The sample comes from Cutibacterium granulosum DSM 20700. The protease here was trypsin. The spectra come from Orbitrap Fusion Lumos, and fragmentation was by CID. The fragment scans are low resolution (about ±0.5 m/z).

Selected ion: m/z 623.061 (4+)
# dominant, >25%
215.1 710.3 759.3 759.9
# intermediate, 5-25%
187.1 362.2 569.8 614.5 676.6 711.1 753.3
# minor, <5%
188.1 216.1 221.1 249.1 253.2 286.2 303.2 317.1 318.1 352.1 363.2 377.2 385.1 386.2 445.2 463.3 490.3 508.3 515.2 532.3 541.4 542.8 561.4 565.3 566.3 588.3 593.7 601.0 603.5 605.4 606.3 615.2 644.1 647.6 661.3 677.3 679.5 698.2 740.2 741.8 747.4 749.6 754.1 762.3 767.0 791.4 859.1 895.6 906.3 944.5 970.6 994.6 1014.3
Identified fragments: 187.1 = a2; 215.1 = b2; 362.2 = b3; 363.2 = b3 isotope; 463.3 = b4; 532.3 = b5-H2O; 561.4 = y5; 601.0 = y11++; 676.6 = y19+++; 710.3 = y20+++; 747.4 = y7; 753.3 = y14-H2O++ or y21-H2O+++; 759.3 = y21+++; 1014.3 = y19++
Proposed peptide: TLFTSESVTEGHPDKIADAISDR, 99%
Modified residues: none
Elemental formula: C106H169N29O40
Calculated mass: 2488.2082 Da
Cleavages seen: 6 of 22
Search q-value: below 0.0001
Order not shown by the fragments: T1-L2, S5-H12, P13-I16, A17-D18, A19-R23